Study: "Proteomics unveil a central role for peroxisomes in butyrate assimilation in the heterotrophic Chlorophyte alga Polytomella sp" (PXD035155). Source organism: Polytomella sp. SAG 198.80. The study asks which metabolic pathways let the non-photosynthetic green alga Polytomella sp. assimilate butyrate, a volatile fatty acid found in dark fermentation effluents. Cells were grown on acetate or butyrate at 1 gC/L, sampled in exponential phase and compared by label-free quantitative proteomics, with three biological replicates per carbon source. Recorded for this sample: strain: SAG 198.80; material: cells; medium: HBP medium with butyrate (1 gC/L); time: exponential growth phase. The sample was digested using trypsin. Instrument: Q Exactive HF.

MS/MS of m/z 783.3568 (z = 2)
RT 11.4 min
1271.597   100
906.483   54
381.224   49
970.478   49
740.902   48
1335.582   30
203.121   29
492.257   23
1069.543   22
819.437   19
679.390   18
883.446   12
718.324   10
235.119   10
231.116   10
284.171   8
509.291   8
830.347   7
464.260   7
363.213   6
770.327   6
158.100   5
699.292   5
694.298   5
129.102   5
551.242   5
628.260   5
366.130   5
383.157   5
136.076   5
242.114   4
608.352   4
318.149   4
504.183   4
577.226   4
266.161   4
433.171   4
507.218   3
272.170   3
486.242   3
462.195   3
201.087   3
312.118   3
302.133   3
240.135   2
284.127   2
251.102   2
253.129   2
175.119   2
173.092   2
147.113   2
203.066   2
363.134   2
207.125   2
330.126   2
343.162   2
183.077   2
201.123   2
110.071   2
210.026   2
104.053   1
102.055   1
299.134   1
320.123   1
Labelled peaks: y1 +K (147.113); y2 +H (284.171); y3 +P (381.224); y4 +Q (509.291); y5 +V (608.352); y6 +A (679.390); y8 +GM[+15.9949] (883.446); y9 +S (970.478); y12 +SDY (1335.582); b2 +MV (231.116); b3 +S (318.149); b4 +D (433.171); y1-18 (129.102); y2-18 (266.161); y3-18 (363.213); y4-17 (492.257); y9-64 (906.483); y10-64 (1069.543); y12-64 (1271.597); a2 (203.121); internal VSD (302.133); internal SGM[+15.9949]A (363.134); internal SDY (366.130); Imm-M (104.053); Imm-H (110.071); Imm-Y (136.076)
Best match: MVSDYSGM[+15.9949]AVQPHK (confidence 99%)
Molecular formula: C66H104N18O22S2; Monoisotopic mass: 1564.7014 Da; Precursor error: -1.5 ppm; Share of listed intensity explained: 70%; Bonds covered: 11 of 13; Protein: 2-isopropylmalate synthase (PPAR00522_LOCUS18002, A0A7S0VD69); Position in protein: 336-349; Residues whose order the peaks leave open: M1-V2, G7-M8